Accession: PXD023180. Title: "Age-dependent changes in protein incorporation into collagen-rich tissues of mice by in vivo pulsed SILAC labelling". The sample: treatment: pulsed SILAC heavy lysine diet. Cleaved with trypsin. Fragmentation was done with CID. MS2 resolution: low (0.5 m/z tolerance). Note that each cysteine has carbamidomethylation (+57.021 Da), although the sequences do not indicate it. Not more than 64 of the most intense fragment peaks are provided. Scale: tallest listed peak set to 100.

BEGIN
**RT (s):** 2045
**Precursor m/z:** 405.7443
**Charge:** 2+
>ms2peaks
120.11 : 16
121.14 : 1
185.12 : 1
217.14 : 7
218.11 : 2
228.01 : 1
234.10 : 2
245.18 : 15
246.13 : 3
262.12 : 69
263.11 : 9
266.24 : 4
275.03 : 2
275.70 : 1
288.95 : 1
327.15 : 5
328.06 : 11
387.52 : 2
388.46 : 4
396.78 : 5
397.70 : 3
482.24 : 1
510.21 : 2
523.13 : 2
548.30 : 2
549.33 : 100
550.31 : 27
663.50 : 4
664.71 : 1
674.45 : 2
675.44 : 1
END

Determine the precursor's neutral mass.
The expression (m/z − 1.00728) × 2 evaluates to 809.474 Da.

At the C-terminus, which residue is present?
K (lysine).

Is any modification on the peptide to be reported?
Yes. Reportable: a heavy SILAC label on K7.

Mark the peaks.
b2-NH3 245.18 | b2 262.12 | y2 266.24 | p-H2O++ 396.78 | y5 549.33 | y5 isotope 550.31 | y6 663.50

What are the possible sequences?
FNPSVLK(+6.02)
Estimated confidence: very likely, 90%
Lower-ranked matches: none close

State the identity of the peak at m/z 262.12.
mz=262.12; ion=b2; description=the first 2 residues (FN), charge 1+

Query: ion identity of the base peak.
Peak at m/z 549.33, assigned y5: the last 5 residues (PSVLK), charge 1+.

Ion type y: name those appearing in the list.
y2, y5 and y6.